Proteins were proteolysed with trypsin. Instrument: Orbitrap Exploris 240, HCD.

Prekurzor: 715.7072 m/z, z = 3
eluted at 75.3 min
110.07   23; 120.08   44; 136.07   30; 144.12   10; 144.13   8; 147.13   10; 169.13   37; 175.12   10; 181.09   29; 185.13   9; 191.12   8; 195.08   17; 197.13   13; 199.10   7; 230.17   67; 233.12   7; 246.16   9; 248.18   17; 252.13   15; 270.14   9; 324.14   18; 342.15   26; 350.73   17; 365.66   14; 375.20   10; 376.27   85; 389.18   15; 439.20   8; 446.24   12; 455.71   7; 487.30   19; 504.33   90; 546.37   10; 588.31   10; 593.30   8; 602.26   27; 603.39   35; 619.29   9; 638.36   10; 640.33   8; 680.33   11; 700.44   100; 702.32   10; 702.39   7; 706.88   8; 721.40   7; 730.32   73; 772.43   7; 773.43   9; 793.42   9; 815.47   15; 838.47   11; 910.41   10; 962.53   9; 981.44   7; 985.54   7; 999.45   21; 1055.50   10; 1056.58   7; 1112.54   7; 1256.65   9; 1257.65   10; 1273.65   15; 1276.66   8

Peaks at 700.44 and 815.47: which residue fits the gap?
Between the peaks lies a gap of 115.03, matching aspartate (D), for which the residue mass is 115.03.

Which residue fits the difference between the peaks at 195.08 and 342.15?
The spacing of 147.07 matches phenylalanine (F), whose residue mass is 147.07.

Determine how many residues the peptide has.
Number of residues: 17.

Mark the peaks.
376.27 = y1 +K[+229.1629]; 504.33 = y2 +Q; 603.39 = y3 +V; 700.44 = y4 +P; 350.73 = y4++; 815.47 = y5 +D; 962.53 = y6 +F; 772.43 = y12++; 195.08 = b2 +HG; 342.15 = b3 +F; 439.20 = b4 +P; 602.26 = b5 +Y; 730.32 = b6 +Q; 365.66 = b6++; 999.45 = b9 +PTA; 1112.54 = b10 +L; 487.30 = y2-NH3; 324.14 = b3-H2O; 910.41 = b8-H2O; 455.71 = b8-H2O++; 981.44 = b9-H2O; 702.32 = a6; 169.13 = int(PV-CO); 181.09 = int(PT-H2O); 185.13 = int(AL); 197.13 = int(PV); 199.10 = int(PT); 252.13 = int(PTA-H2O); 270.14 = int(PTA); 389.18 = int(PYQ); 110.07 = H immonium; 120.08 = F immonium; 136.07 = Y immonium; 230.17 = tag ion

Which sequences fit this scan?
HGFPYQPTALAFDPVQK[+229.1629] (confidence 0.99)